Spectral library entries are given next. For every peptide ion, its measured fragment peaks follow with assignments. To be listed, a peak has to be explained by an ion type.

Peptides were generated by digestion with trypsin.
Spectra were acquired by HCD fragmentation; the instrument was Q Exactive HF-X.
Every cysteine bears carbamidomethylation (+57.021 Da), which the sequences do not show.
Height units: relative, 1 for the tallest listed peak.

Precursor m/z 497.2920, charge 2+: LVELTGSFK
#1 102.057/0.048 "immonium E"
#2 120.083/0.152 "immonium F"
#3 129.104/0.352 "y1-H2O"
#4 130.088/0.109 "y1-NH3"
#5 147.115/0.222 "y1"
#6 185.168/1.000 "a2"
#7 213.163/0.341 "b2"
#8 294.186/0.091 "y2"
#9 342.207/0.063 "b3"
#10 381.218/0.078 "y3"
#11 539.289/0.221 "y5"
#12 652.376/0.192 "y6"
#13 763.408/0.167 "y7-H2O"
#14 781.419/0.752 "y7"
#15 880.488/0.156 "y8"
How sure: 0.99

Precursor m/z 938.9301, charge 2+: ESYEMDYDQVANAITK
#1 102.057/0.118 "a1"
#2 104.055/0.074 "immonium M"
#3 129.104/0.140 "y1-H2O"
#4 130.088/0.070 "y1-NH3"
#5 136.078/1.000 "immonium Y"
#6 147.115/0.184 "y1"
#7 189.090/0.050 "a2"
#8 199.074/0.111 "b2-H2O"
#9 217.085/0.170 "b2"
#10 223.110/0.056 "SY-CO internal"
#11 230.153/0.053 "y2-H2O"
#12 233.098/0.056 "EM-CO internal"
#13 248.164/0.364 "y2"
#14 251.106/0.068 "SY internal"
#15 257.126/0.045 "ANA internal"
#16 261.095/0.045 "EM internal"
#17 265.122/0.085 "YE-CO internal"
#18 293.117/0.481 "YE internal"
#19 361.249/0.147 "y3"
#20 362.139/0.397 "b3-H2O"
#21 376.121/0.062 "EMD internal"
#22 380.150/0.198 "b3"
#23 424.158/0.067 "YEM internal"
#24 432.285/0.166 "y4"
#25 481.201/0.065 "a4"
#26 491.184/0.327 "b4-H2O"
#27 509.195/0.230 "b4"
#28 539.187/0.078 "YEMD internal"
#29 546.332/0.248 "y5"
#30 617.371/0.507 "y6"
#31 622.226/0.050 "b5-H2O"
#32 716.440/0.211 "y7"
#33 737.252/0.085 "b6-H2O"
#34 755.264/0.050 "b6"
#35 827.477/0.078 "y8-NH3"
#36 844.502/0.189 "y8"
#37 959.528/0.382 "y9"
#38 1122.595/0.354 "y10"
#39 1237.623/0.539 "y11"
#40 1368.665/0.381 "y12"
#41 1497.711/0.131 "y13"
How sure: 0.99

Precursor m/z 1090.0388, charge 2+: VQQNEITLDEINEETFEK
#1 101.073/0.101 "immonium Q"
#2 129.104/0.040 "y1-H2O"
#3 130.088/0.043 "y1-NH3"
#4 147.115/0.106 "y1"
#5 200.142/0.047 "a2"
#6 211.111/0.150 "b2-NH3"
#7 226.085/0.072 "NE-H2O internal"
#8 228.137/0.623 "b2"
#9 243.111/0.157 "QN internal"
#10 244.096/0.136 "NE internal"
#11 257.128/0.137 "QQ internal"
#12 258.148/0.051 "y2-H2O"
#13 276.159/0.081 "y2"
#14 339.172/0.039 "b3-NH3"
#15 354.145/0.148 "QNE-H2O internal"
#16 356.197/0.285 "b3"
#17 357.181/0.136 "NEI internal"
#18 371.173/0.043 "QQN internal"
#19 372.156/0.327 "QNE internal"
#20 423.233/0.156 "y3"
#21 453.213/0.062 "b4-NH3"
#22 470.242/0.100 "b4"
#23 485.243/0.136 "QNEI internal"
#24 500.216/0.079 "QQNE internal"
#25 524.278/0.249 "y4"
#26 571.292/0.060 "a5"
#27 581.274/0.067 "b5-H2O"
#28 582.260/0.155 "b5-NH3"
#29 599.287/0.425 "b5"
#30 653.323/0.175 "y5"
#31 684.379/0.045 "a6"
#32 694.365/0.073 "b6-H2O"
#33 695.350/0.141 "b6-NH3"
#34 712.374/0.174 "b6"
#35 782.368/0.121 "y6"
#36 795.408/0.097 "b7-H2O"
#37 813.413/0.054 "b7"
#38 879.383/0.043 "y7-NH3"
#39 896.411/0.345 "y7"
#40 967.469/0.144 "y16-H2O^2"
#41 976.464/0.045 "y16^2"
#42 1009.499/0.212 "y8"
#43 1031.503/0.060 "y17-H2O^2"
#44 1040.493/0.040 "y17^2"
#45 1081.533/0.079 "parent-NH3^2"
#46 1138.543/0.271 "y9"
#47 1235.551/0.043 "y10-H2O"
#48 1253.571/0.665 "y10"
#49 1366.656/0.413 "y11"
#50 1467.704/1.000 "y12"
#51 1580.789/0.348 "y13"
#52 1709.830/0.106 "y14"
#53 1823.874/0.120 "y15"
How sure: 0.99

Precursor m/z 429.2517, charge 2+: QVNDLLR
#1 101.073/0.122 "a1"
#2 175.121/0.539 "y1"
#3 200.142/0.337 "a2"
#4 210.127/0.149 "b2-H2O"
#5 211.110/0.129 "b2-NH3"
#6 228.138/0.119 "b2"
#7 288.207/0.310 "y2"
#8 325.154/0.072 "b3-NH3"
#9 401.291/0.436 "y3"
#10 420.245/1.000 "parent-H2O^2"
#11 439.200/0.075 "b4-H2O"
#12 440.183/0.093 "b4-NH3"
#13 516.320/0.272 "y4"
#14 552.282/0.088 "b5-H2O"
#15 613.336/0.164 "y5-NH3"
#16 630.359/0.884 "y5"
#17 729.435/0.110 "y6"
How sure: 0.99